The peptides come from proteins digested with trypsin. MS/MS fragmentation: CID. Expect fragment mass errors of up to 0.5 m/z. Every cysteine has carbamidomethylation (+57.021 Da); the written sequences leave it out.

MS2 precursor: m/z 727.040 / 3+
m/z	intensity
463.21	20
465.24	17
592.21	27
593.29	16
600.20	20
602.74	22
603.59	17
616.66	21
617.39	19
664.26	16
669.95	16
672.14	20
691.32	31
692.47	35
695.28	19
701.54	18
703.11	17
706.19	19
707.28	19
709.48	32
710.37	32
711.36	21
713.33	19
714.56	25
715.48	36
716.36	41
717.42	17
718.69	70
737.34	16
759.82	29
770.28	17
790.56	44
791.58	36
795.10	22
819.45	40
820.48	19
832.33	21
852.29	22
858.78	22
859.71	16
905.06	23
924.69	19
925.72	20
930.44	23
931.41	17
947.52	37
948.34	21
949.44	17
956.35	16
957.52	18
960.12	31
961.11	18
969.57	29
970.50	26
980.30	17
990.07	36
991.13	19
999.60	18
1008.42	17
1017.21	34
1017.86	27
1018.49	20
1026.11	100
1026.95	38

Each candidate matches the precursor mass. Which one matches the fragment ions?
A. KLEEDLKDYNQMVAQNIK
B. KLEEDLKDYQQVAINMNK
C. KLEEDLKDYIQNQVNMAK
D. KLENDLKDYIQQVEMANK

Option D, KLENDLKDYIQQVEMANK. Totals of matched b and y ions: 7 for A, 5 for B, 6 for C and 18 for D.

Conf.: 0.99
Peak annotations: 463.21 is y4, 592.21 is y5, 600.20 is b5, 669.95 is y11^2+, 691.32 is y6, 713.33 is b6, 790.56 is y13^2+, 819.45 is y7, 820.48 is y7 M+1, 905.06 is y15^2+, 924.69 is b15^2+, 947.52 is y8, 948.34 is y8 M+1, 960.12 is b16^2+, 969.57 is y16^2+, 1017.21 is b17^2+, 1026.11 is y17^2+